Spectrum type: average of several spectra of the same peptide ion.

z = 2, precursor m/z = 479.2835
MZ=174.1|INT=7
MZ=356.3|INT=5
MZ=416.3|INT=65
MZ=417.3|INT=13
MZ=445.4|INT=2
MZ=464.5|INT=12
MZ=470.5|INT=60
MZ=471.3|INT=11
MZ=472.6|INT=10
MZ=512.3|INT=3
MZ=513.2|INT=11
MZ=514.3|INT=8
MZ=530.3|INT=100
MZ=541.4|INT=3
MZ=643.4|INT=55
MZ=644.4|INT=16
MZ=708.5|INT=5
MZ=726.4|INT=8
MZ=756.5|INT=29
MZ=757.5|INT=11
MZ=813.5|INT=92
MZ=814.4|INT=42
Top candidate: [iTRAQ4plex]-GLINPSGR, probability 99%
Modifications: an iTRAQ 4-plex tag on the N-terminus | Explained intensity: 67% | Cleavages seen: 5 of 7 | Order not fixed by the main ion series: P5-S6, G7-R8
Fragment annotation:
416.3: y4
530.3: y5
643.4: y6
756.5: y7
726.4: b6
512.3: y5-H2O
513.2: y5-NH3
708.5: b6-H2O
174.1: a1
470.5: precursor-H2O^2
417.3: y4 iso1
644.4: y6 iso1
757.5: y7 iso1

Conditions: Material from Arabidopsis thaliana was analysed. The method of fragmentation was CID. Fragments were measured at unit resolution, so match them within 0.5 m/z.